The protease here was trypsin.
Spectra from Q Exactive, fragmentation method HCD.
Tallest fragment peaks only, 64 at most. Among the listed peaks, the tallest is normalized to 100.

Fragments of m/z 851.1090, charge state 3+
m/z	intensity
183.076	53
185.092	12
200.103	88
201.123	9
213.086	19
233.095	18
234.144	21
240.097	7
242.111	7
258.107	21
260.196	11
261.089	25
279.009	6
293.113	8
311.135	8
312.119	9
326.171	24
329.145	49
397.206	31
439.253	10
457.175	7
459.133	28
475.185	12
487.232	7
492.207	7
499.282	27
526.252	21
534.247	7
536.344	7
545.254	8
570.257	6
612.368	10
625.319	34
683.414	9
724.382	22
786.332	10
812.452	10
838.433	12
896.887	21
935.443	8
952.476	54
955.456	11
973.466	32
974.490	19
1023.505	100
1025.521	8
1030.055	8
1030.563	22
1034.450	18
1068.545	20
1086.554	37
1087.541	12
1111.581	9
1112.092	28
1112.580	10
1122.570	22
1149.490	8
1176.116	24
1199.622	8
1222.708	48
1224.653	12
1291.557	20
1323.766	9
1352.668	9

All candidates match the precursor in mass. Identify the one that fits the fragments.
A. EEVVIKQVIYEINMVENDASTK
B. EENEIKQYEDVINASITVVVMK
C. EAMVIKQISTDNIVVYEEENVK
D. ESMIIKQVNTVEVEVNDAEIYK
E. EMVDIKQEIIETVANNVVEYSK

E, which is EMVDIKQEIIETVANNVVEYSK.

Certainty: very likely
Assigned peaks: TV internal = 201.123 | a2+ = 233.095 | y2+ = 234.144 | QE-H2O internal = 240.097 | QE internal = 258.107 | b2+ = 261.089 | EY internal = 293.113 | y3+ = 397.206 | b4-H2O+ = 457.175 | b4+ = 475.185 | b8++ = 487.232 | y4+ = 526.252 | b5-H2O+ = 570.257 | y5+ = 625.319 | y6+ = 724.382 | y7+ = 838.433 | y8-NH3+ = 935.443 | y8+ = 952.476 | b8-H2O+ = 955.456 | b8+ = 973.466 | y9+ = 1023.505 | y18-H2O++ = 1030.055 | y18-NH3++ = 1030.563 | b9-H2O+ = 1068.545 | b9+ = 1086.554 | y10+ = 1122.570 | b10+ = 1199.622 | y12+ = 1352.668
Likely also present: AQEYIDAALDHTPTLVEFYILK, 3+, precursor 850.78. Ions: b2+ = 200.103 | y2+ = 260.196 | b3+ = 329.145 | b4+ = 492.207 | y4+ = 536.344 | y5+ = 683.414 | y6+ = 812.452 | y10+ = 1222.708